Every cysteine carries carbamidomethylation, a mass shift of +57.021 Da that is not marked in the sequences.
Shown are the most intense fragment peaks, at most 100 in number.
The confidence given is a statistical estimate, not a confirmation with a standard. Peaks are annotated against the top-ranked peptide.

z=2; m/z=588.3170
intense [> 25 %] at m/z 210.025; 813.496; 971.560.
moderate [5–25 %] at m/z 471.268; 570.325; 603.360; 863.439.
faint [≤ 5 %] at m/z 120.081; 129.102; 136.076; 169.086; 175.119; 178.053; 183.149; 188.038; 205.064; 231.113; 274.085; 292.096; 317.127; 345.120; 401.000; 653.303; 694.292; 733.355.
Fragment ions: 175.119 y1, 603.360 y5, 813.496 y7, 971.560 y9, 205.064 b2, 292.096 b3, 274.085 b3-18, 345.120 b4-18, 120.081 Imm-F
Possible sequences:
#1 GM[Oxidation]SAPIPAFLR: secure, 99%
Modified residues: oxidation on M2 | Elemental formula: C53H86N14O14S | Theoretical neutral mass: 1174.6169 Da | Error: +2.2 ppm | Bonds covered: 5 of 10 | Protein's organism: Chlamydomonas reinhardtii | Residues the ladder does not order: G1-M2, P5-I6, P7-L10

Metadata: The biological source of the sample is Chlamydomonas reinhardtii. Recorded for this sample: material: isolated lipid droplets; treatment: nitrogen starvation; genotype: wild type. Digestion enzyme: trypsin. Mass spectrometer: Q Exactive HF.